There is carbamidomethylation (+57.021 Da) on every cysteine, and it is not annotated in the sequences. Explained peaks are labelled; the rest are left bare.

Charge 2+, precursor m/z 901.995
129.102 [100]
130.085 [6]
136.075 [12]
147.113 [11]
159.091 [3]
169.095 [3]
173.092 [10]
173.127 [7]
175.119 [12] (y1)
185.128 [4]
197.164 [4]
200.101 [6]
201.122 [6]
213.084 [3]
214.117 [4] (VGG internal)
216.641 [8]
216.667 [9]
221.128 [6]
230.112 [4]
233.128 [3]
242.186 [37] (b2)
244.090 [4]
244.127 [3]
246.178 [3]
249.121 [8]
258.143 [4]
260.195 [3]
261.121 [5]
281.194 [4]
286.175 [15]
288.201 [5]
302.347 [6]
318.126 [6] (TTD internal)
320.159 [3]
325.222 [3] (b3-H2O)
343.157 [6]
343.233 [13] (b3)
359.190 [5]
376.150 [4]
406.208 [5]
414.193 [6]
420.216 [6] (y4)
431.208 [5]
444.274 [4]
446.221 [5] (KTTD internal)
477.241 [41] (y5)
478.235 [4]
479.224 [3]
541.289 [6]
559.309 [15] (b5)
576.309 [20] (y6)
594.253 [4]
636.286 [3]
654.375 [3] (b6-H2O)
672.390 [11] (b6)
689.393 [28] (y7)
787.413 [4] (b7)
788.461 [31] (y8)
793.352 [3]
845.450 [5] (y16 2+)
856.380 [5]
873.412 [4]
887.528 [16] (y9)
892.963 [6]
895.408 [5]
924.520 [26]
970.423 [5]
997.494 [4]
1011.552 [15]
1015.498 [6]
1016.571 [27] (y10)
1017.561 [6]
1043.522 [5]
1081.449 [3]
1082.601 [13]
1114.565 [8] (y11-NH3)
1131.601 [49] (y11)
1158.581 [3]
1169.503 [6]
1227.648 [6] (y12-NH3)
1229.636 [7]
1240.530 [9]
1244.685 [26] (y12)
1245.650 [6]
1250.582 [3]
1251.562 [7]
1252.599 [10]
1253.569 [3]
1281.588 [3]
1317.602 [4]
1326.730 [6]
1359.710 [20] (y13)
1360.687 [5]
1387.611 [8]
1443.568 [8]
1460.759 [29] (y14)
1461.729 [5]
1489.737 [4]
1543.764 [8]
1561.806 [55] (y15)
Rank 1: LKTTDIDEVVLVGGSTR
Estimated probability: 99%
Alternatives: none
Modified residues: none; Chemical formula: C77H135N21O28; Intensity explained: 47%; Cleavages seen: 14 of 16; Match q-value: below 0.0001; Organism: Giardia duodenalis

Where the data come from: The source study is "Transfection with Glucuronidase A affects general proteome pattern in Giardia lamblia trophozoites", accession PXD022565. Organism: Giardia duodenalis assemblage B. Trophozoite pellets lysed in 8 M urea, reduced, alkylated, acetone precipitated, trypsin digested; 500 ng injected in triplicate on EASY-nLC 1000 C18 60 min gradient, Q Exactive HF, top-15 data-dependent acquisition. The sample was digested using trypsin. Instrument and fragmentation method: Q Exactive HF, HCD.